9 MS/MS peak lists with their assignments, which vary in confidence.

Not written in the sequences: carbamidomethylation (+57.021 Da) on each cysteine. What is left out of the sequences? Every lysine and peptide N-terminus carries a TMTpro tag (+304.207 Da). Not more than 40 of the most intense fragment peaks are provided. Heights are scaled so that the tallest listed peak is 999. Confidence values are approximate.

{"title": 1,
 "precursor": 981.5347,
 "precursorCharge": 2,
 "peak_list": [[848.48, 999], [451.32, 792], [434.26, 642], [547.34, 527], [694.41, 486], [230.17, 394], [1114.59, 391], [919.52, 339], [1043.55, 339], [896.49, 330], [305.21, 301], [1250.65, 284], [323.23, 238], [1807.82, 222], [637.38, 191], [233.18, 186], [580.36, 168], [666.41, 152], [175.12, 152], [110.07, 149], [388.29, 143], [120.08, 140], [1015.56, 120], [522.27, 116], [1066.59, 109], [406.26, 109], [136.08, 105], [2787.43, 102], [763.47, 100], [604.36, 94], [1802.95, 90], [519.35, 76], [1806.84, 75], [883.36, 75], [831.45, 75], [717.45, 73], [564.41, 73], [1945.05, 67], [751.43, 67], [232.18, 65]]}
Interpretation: ELFAPDSWNFK [weak]
Neutral mass: 1961.055 Da
Fragment assignments:
120.08: immonium F
305.21: tag ion
406.26: a1
434.26: b1
451.32: y1
519.35: a2
547.34: b2
666.41: a3
694.41: b3
1250.65: b8

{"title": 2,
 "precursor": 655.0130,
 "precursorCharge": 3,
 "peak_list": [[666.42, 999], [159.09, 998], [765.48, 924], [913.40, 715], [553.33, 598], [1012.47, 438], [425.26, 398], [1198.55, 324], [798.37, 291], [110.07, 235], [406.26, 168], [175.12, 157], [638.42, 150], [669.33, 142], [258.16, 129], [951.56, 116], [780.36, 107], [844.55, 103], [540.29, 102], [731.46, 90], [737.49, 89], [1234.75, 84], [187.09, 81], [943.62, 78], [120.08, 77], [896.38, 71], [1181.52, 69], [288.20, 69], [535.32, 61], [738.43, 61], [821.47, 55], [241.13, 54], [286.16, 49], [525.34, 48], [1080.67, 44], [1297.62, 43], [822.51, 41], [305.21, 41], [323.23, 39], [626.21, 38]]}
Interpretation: unknown
Neutral mass: 1962.017 Da

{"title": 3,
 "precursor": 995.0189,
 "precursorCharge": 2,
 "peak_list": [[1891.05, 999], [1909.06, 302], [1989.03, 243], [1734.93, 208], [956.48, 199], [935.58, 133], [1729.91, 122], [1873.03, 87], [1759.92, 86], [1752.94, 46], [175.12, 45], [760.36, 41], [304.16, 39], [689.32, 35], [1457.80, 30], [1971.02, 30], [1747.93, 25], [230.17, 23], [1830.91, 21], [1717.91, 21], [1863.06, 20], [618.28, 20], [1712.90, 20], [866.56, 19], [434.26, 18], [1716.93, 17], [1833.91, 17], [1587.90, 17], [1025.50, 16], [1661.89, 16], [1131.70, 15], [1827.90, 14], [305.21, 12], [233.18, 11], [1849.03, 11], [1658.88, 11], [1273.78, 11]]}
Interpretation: unknown
Neutral mass: 1988.023 Da

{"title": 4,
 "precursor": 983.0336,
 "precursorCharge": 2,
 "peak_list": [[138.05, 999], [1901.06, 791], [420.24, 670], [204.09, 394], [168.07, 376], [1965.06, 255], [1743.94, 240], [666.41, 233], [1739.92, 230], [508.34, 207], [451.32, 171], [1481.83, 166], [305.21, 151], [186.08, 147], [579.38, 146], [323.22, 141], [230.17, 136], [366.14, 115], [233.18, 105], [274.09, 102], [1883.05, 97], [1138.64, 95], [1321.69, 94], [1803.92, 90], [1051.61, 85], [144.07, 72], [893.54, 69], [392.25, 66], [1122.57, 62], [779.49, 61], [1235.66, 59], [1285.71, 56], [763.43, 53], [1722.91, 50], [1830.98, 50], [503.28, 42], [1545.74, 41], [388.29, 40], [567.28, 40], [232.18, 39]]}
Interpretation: NYLM[+15.9949]QSELNTK [weak]
Neutral mass: 1964.053 Da
Fragment assignments:
305.21: tag ion
451.32: y1
666.41: y3
779.49: y4
1122.57: b7-CH4SO
1235.66: b8-CH4SO
1965.06: precursor

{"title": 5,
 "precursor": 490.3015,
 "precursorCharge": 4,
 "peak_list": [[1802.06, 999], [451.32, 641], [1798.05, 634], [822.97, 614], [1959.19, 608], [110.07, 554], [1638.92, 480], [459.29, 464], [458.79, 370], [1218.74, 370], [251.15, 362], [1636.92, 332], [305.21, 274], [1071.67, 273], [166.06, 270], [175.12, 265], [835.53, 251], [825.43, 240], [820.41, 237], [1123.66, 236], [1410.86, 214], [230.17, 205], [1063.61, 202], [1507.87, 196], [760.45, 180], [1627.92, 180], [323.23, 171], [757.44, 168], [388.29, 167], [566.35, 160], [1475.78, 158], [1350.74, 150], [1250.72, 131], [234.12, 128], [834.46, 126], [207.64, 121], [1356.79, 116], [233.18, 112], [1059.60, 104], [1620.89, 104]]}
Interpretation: EKQELRDK [weak]
Neutral mass: 1957.177 Da
Fragment assignments:
305.21: tag ion
451.32: y1
566.35: y2
835.53: y4
1123.66: b4
1218.74: b5-H2O
1507.87: b7

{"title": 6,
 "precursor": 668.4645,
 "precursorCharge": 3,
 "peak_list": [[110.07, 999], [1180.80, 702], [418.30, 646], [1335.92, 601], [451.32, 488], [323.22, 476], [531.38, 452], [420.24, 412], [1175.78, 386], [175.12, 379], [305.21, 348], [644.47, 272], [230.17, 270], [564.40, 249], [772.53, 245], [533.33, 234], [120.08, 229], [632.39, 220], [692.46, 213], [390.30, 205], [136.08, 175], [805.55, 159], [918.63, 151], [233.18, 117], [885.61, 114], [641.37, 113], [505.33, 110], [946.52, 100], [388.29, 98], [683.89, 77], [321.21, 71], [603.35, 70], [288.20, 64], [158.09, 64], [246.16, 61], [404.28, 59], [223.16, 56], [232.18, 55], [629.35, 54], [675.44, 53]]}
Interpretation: not identified
Neutral mass: 2002.372 Da

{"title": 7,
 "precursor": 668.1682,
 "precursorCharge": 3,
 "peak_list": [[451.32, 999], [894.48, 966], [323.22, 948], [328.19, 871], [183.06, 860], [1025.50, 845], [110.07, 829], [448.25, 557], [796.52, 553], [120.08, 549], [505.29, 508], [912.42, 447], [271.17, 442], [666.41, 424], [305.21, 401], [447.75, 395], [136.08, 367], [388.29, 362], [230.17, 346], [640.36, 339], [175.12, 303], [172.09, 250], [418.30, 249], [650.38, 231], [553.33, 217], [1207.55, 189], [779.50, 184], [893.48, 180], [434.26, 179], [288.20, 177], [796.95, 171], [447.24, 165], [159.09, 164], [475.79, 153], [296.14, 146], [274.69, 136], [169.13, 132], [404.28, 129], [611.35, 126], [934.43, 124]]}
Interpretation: not identified
Neutral mass: 2001.483 Da

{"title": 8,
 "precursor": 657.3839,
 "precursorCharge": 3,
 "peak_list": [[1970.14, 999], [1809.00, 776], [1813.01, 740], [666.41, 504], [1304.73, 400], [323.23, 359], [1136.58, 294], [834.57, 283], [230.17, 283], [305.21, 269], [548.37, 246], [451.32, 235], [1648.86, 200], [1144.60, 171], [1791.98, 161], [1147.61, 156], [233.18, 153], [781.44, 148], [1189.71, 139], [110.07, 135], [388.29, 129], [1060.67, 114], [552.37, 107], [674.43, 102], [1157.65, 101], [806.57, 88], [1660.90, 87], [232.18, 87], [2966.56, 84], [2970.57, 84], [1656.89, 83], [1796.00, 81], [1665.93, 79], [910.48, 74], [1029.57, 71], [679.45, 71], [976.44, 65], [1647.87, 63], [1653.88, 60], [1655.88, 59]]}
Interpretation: not identified
Neutral mass: 1969.130 Da

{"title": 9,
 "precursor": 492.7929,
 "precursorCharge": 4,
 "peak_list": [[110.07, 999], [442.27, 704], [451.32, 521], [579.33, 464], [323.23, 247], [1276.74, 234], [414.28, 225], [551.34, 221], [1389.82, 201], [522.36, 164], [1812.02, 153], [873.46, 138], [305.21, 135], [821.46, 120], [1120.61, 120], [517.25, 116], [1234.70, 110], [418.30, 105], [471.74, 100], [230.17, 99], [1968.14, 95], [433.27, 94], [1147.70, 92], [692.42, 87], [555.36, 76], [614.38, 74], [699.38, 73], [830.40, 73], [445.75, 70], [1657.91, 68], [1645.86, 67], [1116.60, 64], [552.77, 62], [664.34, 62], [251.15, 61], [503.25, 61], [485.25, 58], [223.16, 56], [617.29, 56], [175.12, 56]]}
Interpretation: HHLQLLEQDVK [very weak]
Neutral mass: 1967.142 Da
Fragment assignments:
110.07: immonium H
223.16: int. HL-CO
251.15: int. HL
305.21: tag ion
414.28: a1
442.27: b1
451.32: y1
551.34: a2
579.33: b2
692.42: b3
1276.74: y8
1389.82: y9

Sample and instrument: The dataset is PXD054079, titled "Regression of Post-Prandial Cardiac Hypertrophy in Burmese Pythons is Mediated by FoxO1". The origin of the sample is Python bivittatus. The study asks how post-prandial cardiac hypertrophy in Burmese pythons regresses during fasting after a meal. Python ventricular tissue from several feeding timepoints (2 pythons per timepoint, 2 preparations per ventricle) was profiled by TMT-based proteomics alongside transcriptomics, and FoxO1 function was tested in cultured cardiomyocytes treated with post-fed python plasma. Protein cleavage by trypsin. MS used: Q Exactive HF-X. The peak lists were processed by MaxQuant, which moves fragments of known charge to their 1+ m/z.